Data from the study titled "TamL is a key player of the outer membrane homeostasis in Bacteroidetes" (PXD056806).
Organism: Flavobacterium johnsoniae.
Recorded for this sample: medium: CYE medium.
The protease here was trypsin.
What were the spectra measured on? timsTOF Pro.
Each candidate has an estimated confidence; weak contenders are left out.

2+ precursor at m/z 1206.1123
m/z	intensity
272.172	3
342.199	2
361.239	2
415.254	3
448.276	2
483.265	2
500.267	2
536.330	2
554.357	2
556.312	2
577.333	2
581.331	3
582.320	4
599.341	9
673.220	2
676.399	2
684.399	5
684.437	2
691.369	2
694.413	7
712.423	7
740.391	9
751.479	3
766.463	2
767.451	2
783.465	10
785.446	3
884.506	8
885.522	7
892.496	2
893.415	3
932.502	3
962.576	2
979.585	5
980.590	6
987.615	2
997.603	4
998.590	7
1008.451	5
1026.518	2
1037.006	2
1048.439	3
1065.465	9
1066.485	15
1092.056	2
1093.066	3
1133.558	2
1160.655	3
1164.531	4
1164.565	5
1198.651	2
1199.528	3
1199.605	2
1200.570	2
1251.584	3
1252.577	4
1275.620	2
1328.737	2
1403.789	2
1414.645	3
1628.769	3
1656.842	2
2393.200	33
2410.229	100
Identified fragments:
342.199  b3
361.239  y3
448.276  y4
581.331  b6-H2O
599.341  b6
691.369  y6
694.413  b7-H2O
712.423  b7
783.465  b8
884.506  b9
893.415  y8
979.585  b10-H2O
980.590  b10-H2O iso1
997.603  b10
1008.451  y9
1026.518  y20-H2O²⁺
1048.439  y10-NH3
1065.465  y10
1092.056  y21²⁺
1160.655  b11
1164.531  y11
1251.584  y12
1252.577  y12 iso1
1328.737  b13-H2O
1403.789  b14
1414.645  y13
1628.769  y15
Leading candidate: EVLVGTLATIYSVGDSDNESTIK
Estimated probability: 0.99
Close rivals: none found
Modified residues: none
Molecular formula: C104H171N25O40
Bonds covered: 15 of 22